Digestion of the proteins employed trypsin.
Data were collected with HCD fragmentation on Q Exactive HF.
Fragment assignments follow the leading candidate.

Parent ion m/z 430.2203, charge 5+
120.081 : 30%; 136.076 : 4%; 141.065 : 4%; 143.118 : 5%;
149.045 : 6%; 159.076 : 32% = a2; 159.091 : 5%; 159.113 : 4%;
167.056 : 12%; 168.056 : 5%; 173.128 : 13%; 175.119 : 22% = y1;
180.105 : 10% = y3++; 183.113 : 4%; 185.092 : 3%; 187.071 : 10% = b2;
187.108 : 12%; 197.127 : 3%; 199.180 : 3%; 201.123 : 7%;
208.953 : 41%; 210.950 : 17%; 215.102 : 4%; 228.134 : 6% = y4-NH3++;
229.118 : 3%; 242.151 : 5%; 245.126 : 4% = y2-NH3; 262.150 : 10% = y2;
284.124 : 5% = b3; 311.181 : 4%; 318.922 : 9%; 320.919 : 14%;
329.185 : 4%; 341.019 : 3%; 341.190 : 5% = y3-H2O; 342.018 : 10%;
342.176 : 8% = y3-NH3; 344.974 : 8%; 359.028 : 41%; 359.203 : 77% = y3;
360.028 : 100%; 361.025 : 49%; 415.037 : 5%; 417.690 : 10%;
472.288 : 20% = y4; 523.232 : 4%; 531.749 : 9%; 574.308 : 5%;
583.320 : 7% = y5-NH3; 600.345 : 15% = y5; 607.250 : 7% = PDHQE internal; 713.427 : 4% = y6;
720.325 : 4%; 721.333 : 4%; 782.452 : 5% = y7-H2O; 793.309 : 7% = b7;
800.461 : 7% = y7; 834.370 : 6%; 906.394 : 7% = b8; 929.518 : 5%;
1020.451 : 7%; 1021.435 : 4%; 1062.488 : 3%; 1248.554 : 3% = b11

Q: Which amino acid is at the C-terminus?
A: Arginine, i.e. R.

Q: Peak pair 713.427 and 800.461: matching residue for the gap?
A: It works out to 87.034, which fits serine (S) (residue mass 87.032).

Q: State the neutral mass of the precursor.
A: Applying (m/z − 1.00728) × 5 yields 2146.065 Da.

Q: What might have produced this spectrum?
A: DAPDHQELNLDVSLQLPSR
How sure: near certain, 99%

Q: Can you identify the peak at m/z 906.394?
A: At m/z 906.394 the ion is b8, which denotes the first 8 residues (DAPDHQEL), charge 1+.

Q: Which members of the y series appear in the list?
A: y1, y2, y3, y4, y5, y6 and y7.